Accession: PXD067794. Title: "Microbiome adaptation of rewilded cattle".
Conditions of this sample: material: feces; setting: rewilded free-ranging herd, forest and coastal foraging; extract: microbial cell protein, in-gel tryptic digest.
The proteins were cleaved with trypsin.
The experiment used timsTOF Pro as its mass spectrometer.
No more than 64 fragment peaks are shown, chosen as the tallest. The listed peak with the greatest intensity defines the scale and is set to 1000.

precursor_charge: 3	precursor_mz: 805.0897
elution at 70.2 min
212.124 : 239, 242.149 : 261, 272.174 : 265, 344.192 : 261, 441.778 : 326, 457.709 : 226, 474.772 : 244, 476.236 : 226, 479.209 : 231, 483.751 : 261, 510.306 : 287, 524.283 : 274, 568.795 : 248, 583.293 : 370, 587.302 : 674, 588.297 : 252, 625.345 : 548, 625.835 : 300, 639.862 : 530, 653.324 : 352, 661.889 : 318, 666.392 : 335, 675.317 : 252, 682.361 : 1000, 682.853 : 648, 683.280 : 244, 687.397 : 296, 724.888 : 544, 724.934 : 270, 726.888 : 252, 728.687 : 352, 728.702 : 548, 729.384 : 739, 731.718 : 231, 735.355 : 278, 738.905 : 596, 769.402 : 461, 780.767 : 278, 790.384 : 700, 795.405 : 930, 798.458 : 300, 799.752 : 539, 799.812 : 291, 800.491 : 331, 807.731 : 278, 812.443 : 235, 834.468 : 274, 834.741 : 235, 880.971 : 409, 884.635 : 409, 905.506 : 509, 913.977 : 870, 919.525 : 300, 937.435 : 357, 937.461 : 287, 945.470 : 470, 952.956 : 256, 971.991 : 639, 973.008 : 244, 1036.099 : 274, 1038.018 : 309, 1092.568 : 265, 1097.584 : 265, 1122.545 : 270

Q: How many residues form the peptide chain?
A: Residues: 20.

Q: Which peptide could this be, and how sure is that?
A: TKLEDHLEGIINIFHQ[Deamidated]YSVR [99%]

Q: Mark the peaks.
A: 344.192: y3-NH3 | 483.751: b8++ | 524.283: y4 | 568.795: b10++ | 587.302: b5 | 625.345: b11++ | 653.324: y5 | 682.361: b12++ | 738.905: b13++ | 790.384: y6 | 812.443: b14++ | 880.971: b15++ | 913.977: y15++ | 937.461: y7 | 1092.568: y18++